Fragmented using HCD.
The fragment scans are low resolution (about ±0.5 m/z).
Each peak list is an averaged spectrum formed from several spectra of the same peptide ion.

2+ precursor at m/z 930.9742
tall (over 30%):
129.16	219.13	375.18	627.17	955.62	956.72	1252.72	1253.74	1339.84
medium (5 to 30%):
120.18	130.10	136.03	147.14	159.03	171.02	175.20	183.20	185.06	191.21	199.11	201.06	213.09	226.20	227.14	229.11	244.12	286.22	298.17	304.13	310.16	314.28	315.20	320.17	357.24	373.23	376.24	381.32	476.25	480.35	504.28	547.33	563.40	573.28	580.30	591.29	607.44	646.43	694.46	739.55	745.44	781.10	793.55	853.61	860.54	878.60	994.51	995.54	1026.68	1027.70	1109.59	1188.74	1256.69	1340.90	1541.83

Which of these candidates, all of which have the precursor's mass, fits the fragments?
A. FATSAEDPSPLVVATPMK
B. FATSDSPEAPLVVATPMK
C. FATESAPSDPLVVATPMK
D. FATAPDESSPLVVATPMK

B
b and y ion matches: 11 for A, 14 for B, 11 for C and 10 for D.

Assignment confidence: high, 99%
Ion assignments: 147.14 -> y1; 375.18 -> y3; 476.25 -> y4; 547.33 -> y5; 646.43 -> y6; 745.44 -> y7; 955.62 -> y9; 1026.68 -> y10; 1252.72 -> y12; 627.17 -> y12^2; 1339.84 -> y13; 1541.83 -> y15; 219.13 -> b2; 320.17 -> b3; 129.16 -> y1-H2O; 357.24 -> y3-H2O; 201.06 -> b2-H2O; 504.28 -> b5-H2O; 591.29 -> b6-H2O; 191.21 -> a2; 376.24 -> y3 13C; 956.72 -> y9 13C; 1027.70 -> y10 13C; 1253.74 -> y12 13C; 1340.90 -> y13 13C